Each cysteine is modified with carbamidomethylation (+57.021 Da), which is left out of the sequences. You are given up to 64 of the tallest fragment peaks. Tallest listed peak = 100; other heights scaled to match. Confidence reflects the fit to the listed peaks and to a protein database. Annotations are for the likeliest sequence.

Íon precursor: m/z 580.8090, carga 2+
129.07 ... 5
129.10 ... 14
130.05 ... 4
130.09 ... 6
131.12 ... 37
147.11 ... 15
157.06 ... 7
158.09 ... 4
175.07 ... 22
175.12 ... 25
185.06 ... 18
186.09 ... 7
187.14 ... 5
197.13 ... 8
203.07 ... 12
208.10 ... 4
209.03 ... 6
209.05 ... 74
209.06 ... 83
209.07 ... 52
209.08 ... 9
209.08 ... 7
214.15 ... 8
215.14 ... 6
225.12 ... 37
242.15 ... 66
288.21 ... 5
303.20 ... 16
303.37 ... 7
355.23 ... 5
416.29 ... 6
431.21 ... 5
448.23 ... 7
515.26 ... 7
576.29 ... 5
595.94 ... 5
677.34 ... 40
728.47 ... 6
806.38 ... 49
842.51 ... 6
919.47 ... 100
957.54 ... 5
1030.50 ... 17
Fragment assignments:
* 158.09 = y1-NH3
* 175.12 = y1
* 214.15 = a2
* 225.12 = b2-NH3
* 242.15 = b2
* 288.21 = y2
* 355.23 = b3
* 431.21 = y3-NH3
* 448.23 = y3
* 515.26 = y8-H2O++
* 576.29 = y4
* 677.34 = y5
* 806.38 = y6
* 919.47 = y7
* 1030.50 = y8-NH3
Peptide call: IQIETQCLR
Probability correct: 99%
PTMs: only the fixed ones; Elemental formula: C48H85N15O16S; Precursor error: +1.3 ppm; Share of listed intensity explained: 45%; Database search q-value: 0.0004; Measured neutral mass: 1159.603 Da

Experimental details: Organism: Macrostomum lignano. Experimental condition: strain: DV1; material: tail tissue; extract: deglycosylated. Digestion was done with trypsin. Mass spectrometer Q Exactive, fragmentation HCD.